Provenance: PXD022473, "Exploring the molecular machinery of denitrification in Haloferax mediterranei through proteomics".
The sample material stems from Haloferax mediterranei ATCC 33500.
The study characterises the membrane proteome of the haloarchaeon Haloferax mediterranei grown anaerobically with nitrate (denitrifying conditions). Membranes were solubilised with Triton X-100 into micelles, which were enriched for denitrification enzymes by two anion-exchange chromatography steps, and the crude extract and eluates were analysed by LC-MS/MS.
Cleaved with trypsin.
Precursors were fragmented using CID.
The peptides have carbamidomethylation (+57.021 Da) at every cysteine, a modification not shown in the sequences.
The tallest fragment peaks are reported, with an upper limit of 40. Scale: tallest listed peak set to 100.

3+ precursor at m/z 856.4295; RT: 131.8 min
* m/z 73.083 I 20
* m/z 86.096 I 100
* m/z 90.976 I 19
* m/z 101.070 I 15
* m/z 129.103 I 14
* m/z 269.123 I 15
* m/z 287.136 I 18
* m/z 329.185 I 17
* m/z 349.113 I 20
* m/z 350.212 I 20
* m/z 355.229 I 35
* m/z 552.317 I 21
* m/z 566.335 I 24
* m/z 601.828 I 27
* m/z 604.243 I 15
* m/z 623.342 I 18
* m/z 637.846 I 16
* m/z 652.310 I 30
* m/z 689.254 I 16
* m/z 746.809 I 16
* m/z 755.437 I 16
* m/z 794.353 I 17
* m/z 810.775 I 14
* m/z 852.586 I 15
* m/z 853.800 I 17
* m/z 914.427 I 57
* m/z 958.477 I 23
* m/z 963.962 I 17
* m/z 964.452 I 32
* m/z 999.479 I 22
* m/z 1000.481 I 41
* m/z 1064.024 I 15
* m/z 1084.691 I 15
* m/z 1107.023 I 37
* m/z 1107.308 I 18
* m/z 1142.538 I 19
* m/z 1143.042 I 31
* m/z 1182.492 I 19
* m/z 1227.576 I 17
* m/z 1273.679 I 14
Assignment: not identified
Precursor neutral mass: 2566.267 Da